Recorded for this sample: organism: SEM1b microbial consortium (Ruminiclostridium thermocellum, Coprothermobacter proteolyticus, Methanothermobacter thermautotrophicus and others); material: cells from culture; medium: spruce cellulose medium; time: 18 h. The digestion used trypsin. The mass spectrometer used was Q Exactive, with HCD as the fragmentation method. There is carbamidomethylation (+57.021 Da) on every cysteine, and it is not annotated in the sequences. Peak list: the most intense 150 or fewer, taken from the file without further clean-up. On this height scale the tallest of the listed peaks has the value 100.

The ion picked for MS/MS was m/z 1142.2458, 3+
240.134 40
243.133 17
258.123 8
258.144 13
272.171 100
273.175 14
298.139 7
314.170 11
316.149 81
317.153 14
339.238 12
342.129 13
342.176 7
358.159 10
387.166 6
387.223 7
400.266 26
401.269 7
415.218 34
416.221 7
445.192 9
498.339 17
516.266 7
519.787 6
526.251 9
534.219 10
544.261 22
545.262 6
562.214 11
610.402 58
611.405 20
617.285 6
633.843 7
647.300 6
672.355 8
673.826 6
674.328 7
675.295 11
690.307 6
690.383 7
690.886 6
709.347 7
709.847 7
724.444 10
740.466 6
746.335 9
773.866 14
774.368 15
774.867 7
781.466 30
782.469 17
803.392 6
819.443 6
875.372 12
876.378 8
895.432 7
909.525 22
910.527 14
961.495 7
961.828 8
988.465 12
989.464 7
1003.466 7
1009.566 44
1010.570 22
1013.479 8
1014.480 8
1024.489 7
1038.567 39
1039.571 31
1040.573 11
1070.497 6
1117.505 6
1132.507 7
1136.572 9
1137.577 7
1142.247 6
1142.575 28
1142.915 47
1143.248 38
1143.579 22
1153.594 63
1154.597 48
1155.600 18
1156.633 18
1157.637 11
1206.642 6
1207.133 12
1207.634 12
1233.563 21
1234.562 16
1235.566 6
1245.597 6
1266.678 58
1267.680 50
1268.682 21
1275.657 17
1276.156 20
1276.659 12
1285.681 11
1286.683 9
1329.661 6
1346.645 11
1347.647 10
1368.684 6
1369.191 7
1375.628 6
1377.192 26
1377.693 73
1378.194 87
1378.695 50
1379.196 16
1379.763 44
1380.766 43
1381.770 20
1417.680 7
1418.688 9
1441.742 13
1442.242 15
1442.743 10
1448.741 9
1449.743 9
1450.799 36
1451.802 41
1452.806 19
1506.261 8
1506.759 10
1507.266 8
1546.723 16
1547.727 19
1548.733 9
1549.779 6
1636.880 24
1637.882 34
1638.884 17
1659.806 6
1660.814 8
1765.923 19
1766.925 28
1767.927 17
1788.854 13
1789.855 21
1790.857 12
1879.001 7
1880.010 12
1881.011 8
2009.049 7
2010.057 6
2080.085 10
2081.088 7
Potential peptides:
  SVEVEKPEDGYLAEIEWALLDEQGNPLKPR [99%]
Error: -1.2 ppm | Matched intensity: 75% | Organism: Coprothermobacter proteolyticus | Neutral mass: 3423.716 Da
Peaks accounted for: y2 = 272.171, y24^2+ M+2 = 1378.194, b3 = 316.149, y24^2+ M+1 = 1377.693, y10 = 1153.594, y5 = 610.402, y11 = 1266.678, y11 M+1 = 1267.680, y24^2+ M+3 = 1378.695, y10 M+1 = 1154.597, y12 = 1379.763, y12 M+1 = 1380.766, y13 M+1 = 1451.802, EK-H2O internal = 240.134, y9 = 1038.567, y13 = 1450.799, b4 = 415.218, y14 M+1 = 1637.882, y9 M+1 = 1039.571, y7 = 781.466, y15 M+1 = 1766.925, y24^2+ = 1377.192, y3 = 400.266, y14 = 1636.880, b5 = 544.261, y8 = 909.525, b11 = 1233.563, y11 M+2 = 1268.682, b16 M+1 = 1789.855, y5 M+1 = 611.405, y12 M+2 = 1381.770, y13 M+2 = 1452.806, y15 = 1765.923, b14 M+1 = 1547.727, y10 M+2 = 1155.600, EI internal = 243.133, y15 M+2 = 1767.927, y7 M+1 = 782.469, y14 M+2 = 1638.884, b14 = 1546.723, b11 M+1 = 1234.562, b14^2+ M+1 = 774.368, b3 M+1 = 317.153, y2 M+1 = 273.175, b14^2+ = 773.866, y8 M+1 = 910.527, b16 = 1788.854, EK internal = 258.144, PED internal = 342.129, PLK internal = 339.238, y16 M+1 = 1880.010, b16 M+2 = 1790.857, PEDGYL internal = 675.295, PEDGY internal = 562.214, y9 M+2 = 1040.573, LAE internal = 314.170, b12 = 1346.645, EVE internal = 358.159, y6 = 724.444, b12 M+1 = 1347.647, b14 M+2 = 1548.733, b13 M+1 = 1418.688, b20^2+ = 1136.572, b5-H2O = 526.251, b15 M+1 = 1660.814, WA internal = 258.123, b9 = 1013.479, b9 M+1 = 1014.480, b6 = 672.355, y16 M+2 = 1881.011, a4 = 387.223, b3-H2O = 298.139, b13^2+ M+1 = 709.847, y16 = 1879.001, y3 M+1 = 401.269, b14^2+ M+2 = 774.867, y24-NH3^2+ M+1 = 1369.191, b13 = 1417.680, b13^2+ = 709.347, b12^2+ M+1 = 674.328, a5 = 516.266, y11^2+ = 633.843, b4 M+1 = 416.221, y12^2+ = 690.383, b15 = 1659.806, y12^2+ M+1 = 690.886, y24-NH3^2+ = 1368.684, b12^2+ = 673.826, b5 M+1 = 545.262, b11 M+2 = 1235.566, EWA internal = 387.166, b11^2+ = 617.285, precursor^3+ = 1142.247, y9^2+ = 519.787, b10 = 1070.497